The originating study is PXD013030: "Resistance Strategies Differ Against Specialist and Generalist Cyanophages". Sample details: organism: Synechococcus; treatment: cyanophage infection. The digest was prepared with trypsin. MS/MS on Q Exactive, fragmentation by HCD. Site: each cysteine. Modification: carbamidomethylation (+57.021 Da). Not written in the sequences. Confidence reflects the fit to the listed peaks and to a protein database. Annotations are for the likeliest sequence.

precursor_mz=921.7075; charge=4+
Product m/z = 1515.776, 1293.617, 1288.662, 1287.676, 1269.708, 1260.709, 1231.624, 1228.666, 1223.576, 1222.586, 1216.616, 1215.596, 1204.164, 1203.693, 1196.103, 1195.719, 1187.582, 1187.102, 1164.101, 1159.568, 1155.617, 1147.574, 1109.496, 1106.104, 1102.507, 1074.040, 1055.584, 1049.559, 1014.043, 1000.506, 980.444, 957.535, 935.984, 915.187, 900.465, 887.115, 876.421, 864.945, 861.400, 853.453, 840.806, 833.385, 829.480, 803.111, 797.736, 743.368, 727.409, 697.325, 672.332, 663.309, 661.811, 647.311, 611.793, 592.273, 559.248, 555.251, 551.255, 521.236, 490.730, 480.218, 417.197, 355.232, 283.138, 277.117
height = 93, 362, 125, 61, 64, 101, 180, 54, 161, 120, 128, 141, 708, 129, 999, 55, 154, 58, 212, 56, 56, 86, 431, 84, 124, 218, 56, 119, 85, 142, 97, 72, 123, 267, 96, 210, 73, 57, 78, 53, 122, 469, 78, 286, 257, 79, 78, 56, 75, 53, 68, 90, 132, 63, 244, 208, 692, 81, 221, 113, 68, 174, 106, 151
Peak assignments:
1228.666 y10
1515.776 y13 +ATD
864.945 y15 2+ +NV
900.465 y16 2+ +A
935.984 y17 2+ +A
1000.506 y18 2+ +E
1074.040 y19 2+ +F
1147.574 y20 2+ +F
1196.103 y21 2+ +P
797.736 y21 3+
1231.624 y22 2+ +A
480.218 b4
551.255 b5 +A
833.385 b8 +PGQ
417.197 b8 2+
490.730 b9 2+ +F
1109.496 b10 +E
555.251 b10 2+
1222.586 b11 +L
611.793 b11 2+
1293.617 b12 +A
647.311 b12 2+
1164.101 y21-CH4SO 2+
1187.102 y21-H2O 2+
1187.582 y21-NH3 2+
277.117 int(FE)
283.138 int(PGQ)
521.236 int(PFFE)
559.248 int(PGQFE)
592.273 int(PFFEA)
663.309 int(PFFEAA)
672.332 int(PGQFEL)
Sequence: HNEVAPGQFELAPFFEAANVATDHQQLTM[+15.9949]TILK
ID confidence: highly likely, 90%
Theoretical neutral mass: 3682.8090 Da | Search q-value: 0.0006